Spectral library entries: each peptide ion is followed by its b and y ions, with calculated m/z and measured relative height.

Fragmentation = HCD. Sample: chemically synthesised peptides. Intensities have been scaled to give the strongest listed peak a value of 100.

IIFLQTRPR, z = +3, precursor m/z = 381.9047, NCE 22
1) 175.119(1) "y1"
2) 214.640(1) "y3++"
3) 227.175(5) "b2"
4) 265.164(1) "y4++"
5) 272.172(1) "y2"
6) 329.193(1) "y5++"
7) 374.244(1) "b3"
8) 385.735(4) "y6++"
9) 428.273(1) "y3"
10) 436.771(1) "b7++"
11) 459.269(100) "y7++"
12) 515.811(28) "y8++"
13) 529.320(1) "y4"
14) 657.379(1) "y5"
15) 770.463(1) "y6"

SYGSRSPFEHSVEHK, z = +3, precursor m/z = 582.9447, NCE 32
1) 147.113(29) "y1"
2) 251.103(16) "b2"
3) 284.172(37) "y2"
4) 308.124(2) "b3"
5) 368.690(25) "y6++"
6) 413.214(9) "y3"
7) 433.212(4) "y7++"
8) 441.709(2) "b8++"
9) 506.230(3) "b9++"
10) 512.283(11) "y4"
11) 551.257(8) "b5"
12) 574.760(41) "b10++"
13) 599.315(49) "y5"
14) 618.276(29) "b11++"
15) 638.289(8) "b6"
16) 667.810(10) "b12++"
17) 720.355(8) "y12++"
18) 732.331(54) "b13++"
19) 736.374(22) "y6"
20) 748.866(100) "y13++"
21) 800.861(21) "b14++"
22) 830.397(13) "y14++"
23) 865.416(10) "y7"
24) 882.410(20) "b8"
25) 1011.453(65) "b9"
26) 1463.655(3) "b13"

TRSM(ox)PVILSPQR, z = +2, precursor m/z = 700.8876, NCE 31
1) 175.119(100) "y1"
2) 258.156(28) "b2"
3) 400.230(36) "y3"
4) 455.279(11) "y8++"
5) 487.262(19) "y4"
6) 492.223(13) "b4"
7) 600.346(24) "y5"
8) 713.430(21) "y6"
9) 801.429(13) "b7"
10) 909.552(72) "y8"
11) 1001.545(26) "b9"
12) 1143.619(16) "y10"
13) 1226.656(11) "b11"